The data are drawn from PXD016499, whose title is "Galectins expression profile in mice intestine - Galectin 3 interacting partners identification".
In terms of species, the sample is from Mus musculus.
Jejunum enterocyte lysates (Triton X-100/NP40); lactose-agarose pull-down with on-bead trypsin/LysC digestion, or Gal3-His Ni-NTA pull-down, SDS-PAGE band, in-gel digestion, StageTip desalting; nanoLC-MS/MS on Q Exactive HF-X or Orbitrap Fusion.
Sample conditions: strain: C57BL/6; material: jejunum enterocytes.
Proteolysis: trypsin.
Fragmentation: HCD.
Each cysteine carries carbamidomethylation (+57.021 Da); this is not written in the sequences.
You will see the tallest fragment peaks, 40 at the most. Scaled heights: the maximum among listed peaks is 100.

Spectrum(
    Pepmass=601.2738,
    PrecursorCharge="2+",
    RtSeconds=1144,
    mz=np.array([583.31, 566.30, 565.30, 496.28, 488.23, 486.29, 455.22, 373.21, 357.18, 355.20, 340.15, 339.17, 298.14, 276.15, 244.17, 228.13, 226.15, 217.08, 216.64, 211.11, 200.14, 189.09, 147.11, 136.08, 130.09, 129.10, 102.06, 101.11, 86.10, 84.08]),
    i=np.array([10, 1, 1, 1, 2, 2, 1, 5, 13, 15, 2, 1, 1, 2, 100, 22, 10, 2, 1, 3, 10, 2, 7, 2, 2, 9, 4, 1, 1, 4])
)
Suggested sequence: SEYM(ox)EGDVKK (possible, 60%)
Assigned peaks: 129.10: y1-H2O; 147.11: y1; 102.06: Imm-E; 84.08: Imm-K-NH3; 217.08: b2; 136.08: Imm-Y; 130.09: y1-NH3; 189.09: a2; 101.11: Imm-K